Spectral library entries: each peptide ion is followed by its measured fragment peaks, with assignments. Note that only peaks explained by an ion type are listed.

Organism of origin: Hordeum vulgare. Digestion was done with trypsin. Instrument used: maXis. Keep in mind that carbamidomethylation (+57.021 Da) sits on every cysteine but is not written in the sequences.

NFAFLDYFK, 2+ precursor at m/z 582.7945
[
  262.1207 | 33 = b2
  276.1724 | 15 = y2-H2O
  294.1841 | 100 = y2
  316.1337 | 18 = b3-NH3
  332.1996 | 26 = int. AFL
  333.1554 | 50 = b3
  376.1884 | 24 = int. FLD
  457.2438 | 68 = y3
  572.2758 | 26 = y4
  668.3383 | 10 = y5-NH3
  685.3558 | 56 = y5
  832.4337 | 42 = y6
  903.4675 | 67 = y7
]
ID confidence: 0.99

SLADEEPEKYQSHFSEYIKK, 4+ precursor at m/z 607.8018
[
  272.1620 | 16 = b3
  275.2091 | 67 = y2
  369.1778 | 16 = b4-H2O
  387.1907 | 20 = b4
  388.2904 | 19 = y3
  526.2761 | 20 = y8(2+)
  526.7808 | 21 = y8(2+)+i
  551.3547 | 57 = y4
  680.4036 | 29 = y5
  715.3569 | 22 = y11(2+)
  743.3660 | 22 = y18(3+)
  767.4348 | 100 = y6
  914.5007 | 59 = y7
]
ID confidence: 0.99